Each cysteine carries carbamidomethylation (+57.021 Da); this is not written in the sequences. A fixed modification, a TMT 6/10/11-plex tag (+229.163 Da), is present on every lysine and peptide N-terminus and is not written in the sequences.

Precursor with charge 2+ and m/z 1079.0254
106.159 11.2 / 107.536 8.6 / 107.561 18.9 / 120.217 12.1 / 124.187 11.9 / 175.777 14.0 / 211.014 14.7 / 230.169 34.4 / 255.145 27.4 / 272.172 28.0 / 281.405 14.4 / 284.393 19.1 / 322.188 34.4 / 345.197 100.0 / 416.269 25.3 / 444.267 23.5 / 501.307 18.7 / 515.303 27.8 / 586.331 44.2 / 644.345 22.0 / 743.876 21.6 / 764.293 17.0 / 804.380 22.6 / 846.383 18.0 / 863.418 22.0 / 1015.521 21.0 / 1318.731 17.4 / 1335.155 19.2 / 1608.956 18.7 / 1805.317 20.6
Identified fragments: 272.172 y2; 586.331 y5; 345.197 b1; 444.267 b2; 515.303 b3; 644.345 b4; 804.380 b5; 255.145 y2-NH3; 416.269 a2; 230.169 cleaved tag
Interpretation: DVAECGPQQELDLNSPR (high)
Modifications: only the fixed ones | Molecular formula: C86[13C]4H146N25[15N]O33S | Calculated monoisotopic mass: 2156.0371 Da | Precursor mass error: -0.4 ppm | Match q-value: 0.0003 | Source protein: Mini-chromosome maintenance complex-binding protein (MCMBP, Q9BTE3) | Species: Homo sapiens | Measured neutral mass: 2156.036 Da | Order not shown by the fragments: G6-D12, L13-S15, P16-R17

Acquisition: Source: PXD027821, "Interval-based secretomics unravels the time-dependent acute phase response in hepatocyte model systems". The material is from Homo sapiens. Proteins were subjected to digestion with trypsin. Instrument of acquisition: Q Exactive.